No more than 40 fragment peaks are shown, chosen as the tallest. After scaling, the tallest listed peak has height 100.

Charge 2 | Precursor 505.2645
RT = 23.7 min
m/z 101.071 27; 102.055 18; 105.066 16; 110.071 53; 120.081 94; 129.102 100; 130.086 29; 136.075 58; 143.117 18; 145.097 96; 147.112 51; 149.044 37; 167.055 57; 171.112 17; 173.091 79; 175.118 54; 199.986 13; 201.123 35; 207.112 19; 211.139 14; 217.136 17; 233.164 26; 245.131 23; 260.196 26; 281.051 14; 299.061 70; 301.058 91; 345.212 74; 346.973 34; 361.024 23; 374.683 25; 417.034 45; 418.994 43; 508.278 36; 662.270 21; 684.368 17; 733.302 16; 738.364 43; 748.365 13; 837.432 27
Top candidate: TAVTEYPTK (99%)
Modified residues: none
Formula: C45H72N10O16
Theoretical neutral mass: 1008.5128 Da
Matched intensity: 39%
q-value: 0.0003
Measured neutral mass: 1008.514 Da
Order taken from the database: T1-A2, T4-E5, P7-T8
Assigned peaks: y1-H2O (129.10); a2 (145.10); b2 (173.09); y3 (345.21); Y immonium (136.08); y1 (147.11); y6 (738.36); y4 (508.28); y1-NH3 (130.09); y7 (837.43); E immonium (102.06)

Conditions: Proteolysis: trypsin. Tandem mass spectra were obtained on Q Exactive HF.